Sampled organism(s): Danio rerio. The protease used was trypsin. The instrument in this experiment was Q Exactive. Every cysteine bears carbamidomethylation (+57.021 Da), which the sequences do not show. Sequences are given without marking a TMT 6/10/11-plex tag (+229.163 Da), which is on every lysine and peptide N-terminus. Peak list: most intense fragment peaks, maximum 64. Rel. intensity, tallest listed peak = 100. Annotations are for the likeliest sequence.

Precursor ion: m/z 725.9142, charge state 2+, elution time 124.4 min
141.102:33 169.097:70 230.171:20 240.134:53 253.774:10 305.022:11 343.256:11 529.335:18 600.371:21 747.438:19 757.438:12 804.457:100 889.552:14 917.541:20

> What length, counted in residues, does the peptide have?
Number of residues: 11.

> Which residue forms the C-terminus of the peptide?
It is tyrosine (Y).

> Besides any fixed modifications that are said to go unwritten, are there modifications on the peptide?
No, none.

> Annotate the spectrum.
b1 +I	343.256
b2 +W	529.335
b3 +A	600.371
b4 +F	747.438
b5 +G	804.457
b6 +I	917.541
a6	889.552
int(PA-CO)	141.102
int(PA)	169.097
int(PAA)	240.134
intact tag	230.171

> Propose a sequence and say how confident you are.
#1 IWAFGIPAALY - secure, 99%

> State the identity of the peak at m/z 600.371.
Assignment for m/z 600.371: b3, i.e. the first 3 residues (IWA), charge 1+.

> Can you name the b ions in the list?
b1, b2, b3, b4, b5 and b6.